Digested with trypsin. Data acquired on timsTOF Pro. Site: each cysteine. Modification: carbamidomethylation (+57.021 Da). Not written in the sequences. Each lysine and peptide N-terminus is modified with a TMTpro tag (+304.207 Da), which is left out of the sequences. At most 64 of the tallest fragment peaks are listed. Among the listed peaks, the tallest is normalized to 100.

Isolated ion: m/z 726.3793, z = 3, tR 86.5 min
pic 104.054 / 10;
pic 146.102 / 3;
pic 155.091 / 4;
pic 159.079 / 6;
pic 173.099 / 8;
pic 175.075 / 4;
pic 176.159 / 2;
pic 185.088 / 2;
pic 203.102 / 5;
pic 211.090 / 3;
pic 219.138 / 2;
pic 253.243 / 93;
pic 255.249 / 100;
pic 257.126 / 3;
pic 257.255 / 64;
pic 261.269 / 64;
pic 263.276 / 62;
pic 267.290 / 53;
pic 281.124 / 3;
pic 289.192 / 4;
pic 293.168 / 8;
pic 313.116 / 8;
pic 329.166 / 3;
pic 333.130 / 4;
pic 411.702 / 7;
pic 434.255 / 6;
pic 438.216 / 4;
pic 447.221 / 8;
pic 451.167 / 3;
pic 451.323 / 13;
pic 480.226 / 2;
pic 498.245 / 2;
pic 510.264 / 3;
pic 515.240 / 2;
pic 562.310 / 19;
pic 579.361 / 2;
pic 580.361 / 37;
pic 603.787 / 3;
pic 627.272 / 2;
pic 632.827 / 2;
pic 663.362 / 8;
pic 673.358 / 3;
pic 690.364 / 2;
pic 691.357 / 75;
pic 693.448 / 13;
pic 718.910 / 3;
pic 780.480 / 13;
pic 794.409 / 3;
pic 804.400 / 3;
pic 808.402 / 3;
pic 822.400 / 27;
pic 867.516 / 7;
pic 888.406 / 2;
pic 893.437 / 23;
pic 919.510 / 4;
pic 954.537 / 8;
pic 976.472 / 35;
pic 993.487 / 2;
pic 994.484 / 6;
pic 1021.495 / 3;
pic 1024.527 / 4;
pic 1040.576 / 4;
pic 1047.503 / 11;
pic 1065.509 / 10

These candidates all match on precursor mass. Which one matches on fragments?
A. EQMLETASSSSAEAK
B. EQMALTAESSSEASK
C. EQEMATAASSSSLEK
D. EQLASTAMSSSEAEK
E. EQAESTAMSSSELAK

C: EQEMATAASSSSLEK.

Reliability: secure, 99%
Fragment assignments: y1 at 451.323, y2 at 580.361, y3 at 693.448, y4 at 780.480, y5 at 867.516, y6 at 954.537, y13^2 at 808.402, b1 at 434.255, b2 at 562.310, b3 at 691.357, b4 at 822.400, b5 at 893.437, b6 at 994.484, b7 at 1065.509, b3-18 at 673.358, b4-18 at 804.400, b6-18 at 976.472, b7-18 at 1047.503, a3 at 663.362, a4 at 794.409, imm(M) at 104.054